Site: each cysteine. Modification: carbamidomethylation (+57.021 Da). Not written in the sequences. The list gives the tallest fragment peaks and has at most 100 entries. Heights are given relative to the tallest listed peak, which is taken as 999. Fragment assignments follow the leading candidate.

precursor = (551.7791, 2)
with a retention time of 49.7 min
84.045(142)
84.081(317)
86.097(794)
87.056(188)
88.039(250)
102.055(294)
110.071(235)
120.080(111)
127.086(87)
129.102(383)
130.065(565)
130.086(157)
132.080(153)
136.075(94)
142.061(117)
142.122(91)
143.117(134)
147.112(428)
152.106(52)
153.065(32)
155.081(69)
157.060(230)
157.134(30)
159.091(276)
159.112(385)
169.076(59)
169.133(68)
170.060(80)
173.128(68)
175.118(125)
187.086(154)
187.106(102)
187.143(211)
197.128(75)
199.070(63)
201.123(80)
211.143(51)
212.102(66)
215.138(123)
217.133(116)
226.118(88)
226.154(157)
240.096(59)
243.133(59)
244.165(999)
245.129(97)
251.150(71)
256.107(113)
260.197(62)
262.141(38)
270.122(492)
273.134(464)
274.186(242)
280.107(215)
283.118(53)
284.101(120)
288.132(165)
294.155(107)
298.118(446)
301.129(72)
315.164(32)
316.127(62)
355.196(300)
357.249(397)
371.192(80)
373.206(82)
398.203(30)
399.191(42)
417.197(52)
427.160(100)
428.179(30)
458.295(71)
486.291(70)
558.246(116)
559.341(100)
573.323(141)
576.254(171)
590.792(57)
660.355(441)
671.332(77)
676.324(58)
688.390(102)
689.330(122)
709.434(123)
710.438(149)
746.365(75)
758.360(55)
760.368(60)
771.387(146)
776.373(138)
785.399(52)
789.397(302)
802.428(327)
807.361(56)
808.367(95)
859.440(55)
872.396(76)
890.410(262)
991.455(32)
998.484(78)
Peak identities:
- 147.112: y1 +K
- 260.197: y2 +L
- 357.249: y3 +P
- 458.295: y4 +T
- 559.341: y5 +T
- 688.390: y6 +E
- 802.428: y7 +N
- 301.129: b2 +NW
- 129.102: y1-H2O
- 130.086: y1-NH3
- 785.399: y7-NH3
- 283.118: b2-H2O
- 284.101: b2-NH3
- 87.056: a1
- 273.134: a2
- 84.045: E-H2O immonium
- 84.081: K-NH3 immonium
- 86.097: L/I immonium
- 102.055: E immonium
- 159.091: W immonium
Possible identities:
#1 NWNETTPLK, probability 99%
Elemental formula: C49H75N13O16
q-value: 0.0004
Source protein: D-serine dehydratase (DSD1, P53095)
Residues: 379-387
Species: Saccharomyces cerevisiae
Precursor neutral mass: 1101.544 Da

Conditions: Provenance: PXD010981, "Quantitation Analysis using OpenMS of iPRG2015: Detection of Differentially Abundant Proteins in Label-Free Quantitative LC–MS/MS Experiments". The sample analysed here came from Saccharomyces cerevisiae. Benchmark study testing how statistical analysis affects the detection of differentially abundant proteins in label-free LC-MS/MS. Four samples with a constant yeast tryptic digest background were spiked with six proteins at different known amounts, and each sample was analysed in three acquisitions. This project holds the OpenMS analysis exported to mzTab. The sample: strain: S288c (ATCC 204508); material: tryptic digest of whole cells with spiked-in protein digests; spike-in mixture: sample 1. The protein sample was treated with trypsin for digestion. Fragmentation by HCD; spectra measured on Q Exactive.